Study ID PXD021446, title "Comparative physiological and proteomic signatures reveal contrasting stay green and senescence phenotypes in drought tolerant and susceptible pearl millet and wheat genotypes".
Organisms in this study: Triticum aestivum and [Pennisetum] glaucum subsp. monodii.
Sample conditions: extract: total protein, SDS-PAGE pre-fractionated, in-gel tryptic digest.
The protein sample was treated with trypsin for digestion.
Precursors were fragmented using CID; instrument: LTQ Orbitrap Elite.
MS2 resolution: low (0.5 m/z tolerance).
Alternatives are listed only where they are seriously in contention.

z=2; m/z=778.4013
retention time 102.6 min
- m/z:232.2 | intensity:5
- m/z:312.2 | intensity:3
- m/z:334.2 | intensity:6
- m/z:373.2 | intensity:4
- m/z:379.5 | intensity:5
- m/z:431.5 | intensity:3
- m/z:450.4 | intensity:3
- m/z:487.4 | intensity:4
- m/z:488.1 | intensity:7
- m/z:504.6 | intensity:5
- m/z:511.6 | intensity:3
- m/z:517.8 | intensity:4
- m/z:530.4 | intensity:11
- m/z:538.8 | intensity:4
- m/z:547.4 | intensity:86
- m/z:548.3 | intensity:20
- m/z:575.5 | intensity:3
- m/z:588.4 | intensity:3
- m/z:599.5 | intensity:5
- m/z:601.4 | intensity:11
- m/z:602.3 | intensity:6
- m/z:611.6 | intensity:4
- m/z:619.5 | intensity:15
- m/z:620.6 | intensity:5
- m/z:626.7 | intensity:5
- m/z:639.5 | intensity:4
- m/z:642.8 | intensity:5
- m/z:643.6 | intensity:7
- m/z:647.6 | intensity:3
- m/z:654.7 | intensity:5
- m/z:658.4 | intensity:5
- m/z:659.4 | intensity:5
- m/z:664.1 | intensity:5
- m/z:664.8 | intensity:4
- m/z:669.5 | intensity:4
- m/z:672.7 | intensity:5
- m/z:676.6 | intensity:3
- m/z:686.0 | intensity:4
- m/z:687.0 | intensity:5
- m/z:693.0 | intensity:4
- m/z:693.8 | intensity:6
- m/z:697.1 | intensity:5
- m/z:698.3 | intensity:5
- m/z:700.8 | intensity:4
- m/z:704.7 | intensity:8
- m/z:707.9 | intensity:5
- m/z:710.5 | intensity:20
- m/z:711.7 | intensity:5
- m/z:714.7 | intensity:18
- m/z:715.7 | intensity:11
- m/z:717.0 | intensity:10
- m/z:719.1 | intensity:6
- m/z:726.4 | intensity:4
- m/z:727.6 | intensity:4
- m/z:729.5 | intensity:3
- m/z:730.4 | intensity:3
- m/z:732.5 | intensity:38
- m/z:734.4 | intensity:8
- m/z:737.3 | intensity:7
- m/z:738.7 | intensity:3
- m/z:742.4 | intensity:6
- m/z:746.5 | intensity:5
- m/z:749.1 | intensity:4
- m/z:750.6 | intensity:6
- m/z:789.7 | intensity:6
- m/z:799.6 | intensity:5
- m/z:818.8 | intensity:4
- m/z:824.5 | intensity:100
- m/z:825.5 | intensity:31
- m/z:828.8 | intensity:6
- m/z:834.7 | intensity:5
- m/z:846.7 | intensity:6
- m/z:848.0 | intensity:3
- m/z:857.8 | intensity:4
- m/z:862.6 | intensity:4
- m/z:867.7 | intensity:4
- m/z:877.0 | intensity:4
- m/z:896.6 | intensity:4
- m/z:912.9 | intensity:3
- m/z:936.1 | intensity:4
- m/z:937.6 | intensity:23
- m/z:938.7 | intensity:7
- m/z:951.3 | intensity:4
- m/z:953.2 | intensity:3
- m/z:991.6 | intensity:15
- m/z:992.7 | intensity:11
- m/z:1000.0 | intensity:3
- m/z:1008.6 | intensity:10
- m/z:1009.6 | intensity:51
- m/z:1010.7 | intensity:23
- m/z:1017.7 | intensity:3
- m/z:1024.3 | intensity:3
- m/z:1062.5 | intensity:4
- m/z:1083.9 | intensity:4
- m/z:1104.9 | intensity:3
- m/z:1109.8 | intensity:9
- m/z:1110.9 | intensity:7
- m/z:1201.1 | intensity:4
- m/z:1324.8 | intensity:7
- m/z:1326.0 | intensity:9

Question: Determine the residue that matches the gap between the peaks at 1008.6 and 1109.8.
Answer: The difference is 101.2, which corresponds to threonine (T), residue mass 101.0.

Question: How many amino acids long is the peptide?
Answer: 15 residues in total.

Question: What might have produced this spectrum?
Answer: DAFLTALGGYPAFGR [0.99]

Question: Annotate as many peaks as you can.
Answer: y2 (232.2), b3 (334.2), y4 (450.4), y5-NH3 or b5-H2O (530.4), y5 (547.4), b6-H2O (601.4), b6 (619.5), b6 M+1 (620.6), y6 (710.5), b7 (732.5), y8 (824.5), y8 M+1 (825.5), y9 (937.6), y9 M+1 (938.7), b10-H2O or y10-NH3 (991.6), y10 (1008.6), b10 (1009.6), b10 M+1 (1010.7), y11 (1109.8), y11 M+1 (1110.9), b13 (1324.8)

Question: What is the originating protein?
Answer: chitinase (CFC21_083592, A0A9R1I9C1, Triticum aestivum), residues 97 to 111; number of other genes with the same peptide: 2.

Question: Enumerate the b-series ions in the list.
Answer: b3, b6, b7, b10 and b13.

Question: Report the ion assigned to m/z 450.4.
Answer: m/z 450.4 is labelled y4, which refers to the last 4 residues (AFGR), charge 1+.

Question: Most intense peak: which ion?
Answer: The signal at m/z 824.5 corresponds to y8, namely the last 8 residues (GGYPAFGR), charge 1+.